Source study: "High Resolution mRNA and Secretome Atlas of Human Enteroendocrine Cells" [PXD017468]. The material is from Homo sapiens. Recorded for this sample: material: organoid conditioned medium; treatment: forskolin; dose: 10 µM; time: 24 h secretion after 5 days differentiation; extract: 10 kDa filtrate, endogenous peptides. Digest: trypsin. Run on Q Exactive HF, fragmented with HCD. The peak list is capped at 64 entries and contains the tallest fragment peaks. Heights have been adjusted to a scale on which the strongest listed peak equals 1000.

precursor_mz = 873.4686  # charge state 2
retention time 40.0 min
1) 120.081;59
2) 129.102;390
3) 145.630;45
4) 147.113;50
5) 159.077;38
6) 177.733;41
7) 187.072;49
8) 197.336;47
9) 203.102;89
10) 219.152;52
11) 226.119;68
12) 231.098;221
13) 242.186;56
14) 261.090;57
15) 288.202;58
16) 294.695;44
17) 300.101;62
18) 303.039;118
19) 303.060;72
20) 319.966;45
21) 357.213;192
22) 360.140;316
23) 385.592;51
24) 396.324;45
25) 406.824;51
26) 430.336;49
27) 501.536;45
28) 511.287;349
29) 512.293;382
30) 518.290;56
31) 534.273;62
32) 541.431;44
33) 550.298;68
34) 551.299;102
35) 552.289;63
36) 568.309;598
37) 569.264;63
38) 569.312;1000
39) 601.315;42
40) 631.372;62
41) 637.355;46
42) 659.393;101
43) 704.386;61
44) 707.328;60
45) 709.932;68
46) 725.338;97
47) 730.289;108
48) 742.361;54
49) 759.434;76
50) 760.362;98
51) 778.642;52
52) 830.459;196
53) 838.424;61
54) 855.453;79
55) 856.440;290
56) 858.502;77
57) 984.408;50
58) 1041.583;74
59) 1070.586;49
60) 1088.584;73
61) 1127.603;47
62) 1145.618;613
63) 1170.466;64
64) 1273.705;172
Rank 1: TEELKGTEVQLTELR
Assignment confidence: 99%
Modified residues: none
Monoisotopic mass: 1744.9207 Da
Mass error: +1.1 ppm
Matched intensity: 26%
Protein's organism: Homo sapiens
Observed mass: 1744.923 Da
Termini: one end was not made by the enzyme
Peak assignments:
a2+ 203.102
b2+ 231.098
y2+ 288.202
b3+ 360.140
y4+ 518.290
b5+ 601.315
y5+ 631.372
y11++ 637.355
b7-NH3+ 742.361
y6+ 759.434
y7+ 858.502
y9-H2O+ 1070.586
y9+ 1088.584
y10-H2O+ 1127.603
y10+ 1145.618
y11+ 1273.705